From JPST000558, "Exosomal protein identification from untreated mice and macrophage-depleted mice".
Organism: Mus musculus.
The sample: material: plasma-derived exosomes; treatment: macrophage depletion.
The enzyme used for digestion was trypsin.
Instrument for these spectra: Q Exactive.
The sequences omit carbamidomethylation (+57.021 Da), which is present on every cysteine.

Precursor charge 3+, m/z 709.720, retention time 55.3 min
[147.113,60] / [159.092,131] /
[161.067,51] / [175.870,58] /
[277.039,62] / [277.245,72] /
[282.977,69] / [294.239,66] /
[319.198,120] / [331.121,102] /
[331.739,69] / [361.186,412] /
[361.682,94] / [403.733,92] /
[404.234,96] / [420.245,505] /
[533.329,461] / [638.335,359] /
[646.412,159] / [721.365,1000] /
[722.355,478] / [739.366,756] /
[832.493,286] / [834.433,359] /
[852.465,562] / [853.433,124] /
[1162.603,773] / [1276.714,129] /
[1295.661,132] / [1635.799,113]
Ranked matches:
1. HGLTTGATLISDQWLLTTAK, probability 0.99
Elemental formula: C95H155N25O30
Theoretical neutral mass: 2126.1372 Da
Protein: Haptoglobin (Hp, Q61646)
Organism: Mus musculus
Precursor neutral mass: 2126.138 Da
Residues the ladder does not order: H1-T8, S11-Q13, T18-A19
Assignments: y1 = 147.113, y3 = 319.198, y4 = 420.245, y5 = 533.329, y6 = 646.412, y7 = 832.493, y10 = 1162.603, b8 = 739.366, b9 = 852.465, b13 = 1295.661, b8-18 = 721.365, b8-18^2 = 361.186, W immonium = 159.092